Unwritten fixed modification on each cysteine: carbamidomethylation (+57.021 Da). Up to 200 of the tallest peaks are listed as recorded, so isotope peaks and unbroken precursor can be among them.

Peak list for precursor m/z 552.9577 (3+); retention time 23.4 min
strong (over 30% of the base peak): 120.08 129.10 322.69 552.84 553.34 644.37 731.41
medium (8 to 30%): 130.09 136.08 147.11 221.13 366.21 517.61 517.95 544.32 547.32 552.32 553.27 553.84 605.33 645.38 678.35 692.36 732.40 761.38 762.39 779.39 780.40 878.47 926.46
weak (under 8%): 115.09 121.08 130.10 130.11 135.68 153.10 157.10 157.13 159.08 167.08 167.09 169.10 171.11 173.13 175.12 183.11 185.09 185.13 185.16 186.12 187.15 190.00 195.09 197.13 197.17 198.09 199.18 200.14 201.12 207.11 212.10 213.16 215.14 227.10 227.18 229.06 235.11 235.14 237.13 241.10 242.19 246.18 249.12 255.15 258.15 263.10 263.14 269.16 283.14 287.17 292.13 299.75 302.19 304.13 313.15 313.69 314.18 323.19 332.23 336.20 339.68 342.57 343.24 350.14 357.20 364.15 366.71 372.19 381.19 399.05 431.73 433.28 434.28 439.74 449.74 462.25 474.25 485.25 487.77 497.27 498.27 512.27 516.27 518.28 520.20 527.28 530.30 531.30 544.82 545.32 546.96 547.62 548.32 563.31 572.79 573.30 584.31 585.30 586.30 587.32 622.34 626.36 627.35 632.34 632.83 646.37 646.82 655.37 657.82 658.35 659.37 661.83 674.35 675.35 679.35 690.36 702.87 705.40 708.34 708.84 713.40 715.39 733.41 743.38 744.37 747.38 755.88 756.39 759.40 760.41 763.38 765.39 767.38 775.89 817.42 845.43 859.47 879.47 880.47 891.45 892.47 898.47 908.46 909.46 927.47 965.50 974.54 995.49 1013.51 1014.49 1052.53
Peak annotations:
mz,ion
147.11,y1 +K
332.23,y3 +GK
433.28,y4 +T
547.32,y5 +N
644.37,y6 +P
322.69,y6(2+)
731.41,y7 +S
366.21,y7(2+)
878.47,y8 +F
439.74,y8(2+)
965.50,y9 +S
1052.53,y10 +S
657.82,y12(2+) +FD
708.34,y13(2+) +T
242.19,b2 +KL
343.24,b3 +T
605.33,b5 +FD
692.36,b6 +S
779.39,b7 +S
926.46,b8 +F
1013.51,b9 +S
755.88,b14(2+)
129.10,y1-H2O
130.09,y1-NH3
530.30,y5-NH3
626.36,y6-H2O
627.35,y6-NH3
313.69,y6-H2O(2+)
314.18,y6-NH3(2+)
713.40,y7-H2O
357.20,y7-H2O(2+)
474.25,y9-H2O(2+)
587.32,b5-H2O
674.35,b6-H2O
761.38,b7-H2O
381.19,b7-H2O(2+)
908.46,b8-H2O
995.49,b9-H2O
898.47,a8
546.96,p-H2O(3+)
157.10,internal SP-CO
159.08,internal TG
167.08,internal SP-H2O
185.09,internal SP
186.12,internal GK
187.15,internal LT-CO
197.13,internal LT-H2O
207.11,internal SF-CO
212.10,internal PN
215.14,internal LT
221.13,internal TF-CO
235.11,internal SF
249.12,internal TF
263.10,internal FD
269.16,internal TGK-H2O
287.17,internal TGK
313.15,internal PNT
350.14,internal FDS
364.15,internal TFD
498.27,internal PNTGK
120.08,F immonium
121.08,F immonium+i
130.11,y1-H2O+i
323.19,y6(2+)+i
366.71,y7(2+)+i
548.32,y5+i
645.38,y6+i
675.35,b6-H2O+i
708.84,y13(2+)+i
732.40,y7+i
733.41,y7+2i
756.39,b14(2+)+i
762.39,b7-H2O+i
780.40,b7+i
879.47,y8+i
880.47,y8+2i
909.46,b8-H2O+i
927.47,b8+i
ID: KLTFDSSFSPNTGKK
ID confidence: near certain, 99%
Molecular formula: C74H117N19O24; Calculated mass: 1655.8519 Da; Precursor mass error: -0.4 ppm; Intensity explained: 61%; Bonds covered: 11 of 14; Source protein: Non-selective voltage-gated ion channel VDAC1 (VDAC1, P21796); Taxon: Homo sapiens; Observed mass: 1655.851 Da; Residues the ladder does not order: K1-L2, F4-D5, G13-K14

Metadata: Species sampled: Homo sapiens. Experimental condition: run type: fraction series; strain: Hep3B; material: cells; health: hepatocellular carcinoma; method: Q Exactive, data-dependent LC-MS/MS; fraction: fraction 11. MS2 fragmentation method: HCD.